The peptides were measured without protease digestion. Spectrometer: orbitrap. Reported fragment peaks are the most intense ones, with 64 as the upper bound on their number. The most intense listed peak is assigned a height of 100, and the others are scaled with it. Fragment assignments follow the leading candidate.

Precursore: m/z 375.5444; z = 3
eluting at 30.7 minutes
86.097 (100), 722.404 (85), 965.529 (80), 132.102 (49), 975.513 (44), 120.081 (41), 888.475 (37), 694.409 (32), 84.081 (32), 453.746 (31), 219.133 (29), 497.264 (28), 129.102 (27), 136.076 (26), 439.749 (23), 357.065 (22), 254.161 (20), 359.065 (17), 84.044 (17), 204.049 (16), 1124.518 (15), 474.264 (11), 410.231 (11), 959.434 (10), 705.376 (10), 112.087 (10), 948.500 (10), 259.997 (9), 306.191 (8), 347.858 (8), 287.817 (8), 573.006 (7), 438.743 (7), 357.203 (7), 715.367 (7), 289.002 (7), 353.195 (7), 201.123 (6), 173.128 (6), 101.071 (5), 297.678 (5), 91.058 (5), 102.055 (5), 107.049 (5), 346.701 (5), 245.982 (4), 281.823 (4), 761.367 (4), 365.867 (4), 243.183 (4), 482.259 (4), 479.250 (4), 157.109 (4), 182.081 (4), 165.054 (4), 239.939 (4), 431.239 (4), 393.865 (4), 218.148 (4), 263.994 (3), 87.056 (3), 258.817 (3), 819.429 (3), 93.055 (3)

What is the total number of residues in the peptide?
Length: 10 residues.

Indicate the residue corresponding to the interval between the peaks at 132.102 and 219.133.
The peaks are 87.031 apart, matching serine (S) with residue mass 87.032.

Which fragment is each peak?
mz,ion
86.10,immonium L/I
722.40,b6
132.10,y1
975.51,b9-H2O
888.48,b8-H2O
694.41,a6
453.75,b8++
219.13,y2
497.26,b9++
254.16,b2
84.04,immonium Q-NH3
410.23,b7++
705.38,b6-NH3
112.09,immonium R-NH3
715.37,y7
353.20,b6-NH3++
201.12,y2-H2O
101.07,immonium Q
297.68,b5++

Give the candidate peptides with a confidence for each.
#1 RPRPSQPSSL - 99%

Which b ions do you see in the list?
b2, b5, b6, b7, b8 and b9.

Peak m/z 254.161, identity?
Ion: b2. m/z: 254.161. Corresponds to the first 2 residues (RP), charge 1+.

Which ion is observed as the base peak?
m/z 86.097 = immonium L/I; the immonium ion of leucine or isoleucine.

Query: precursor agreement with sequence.
m/z calculated: 375.5439. Resulting error: +1.4 ppm.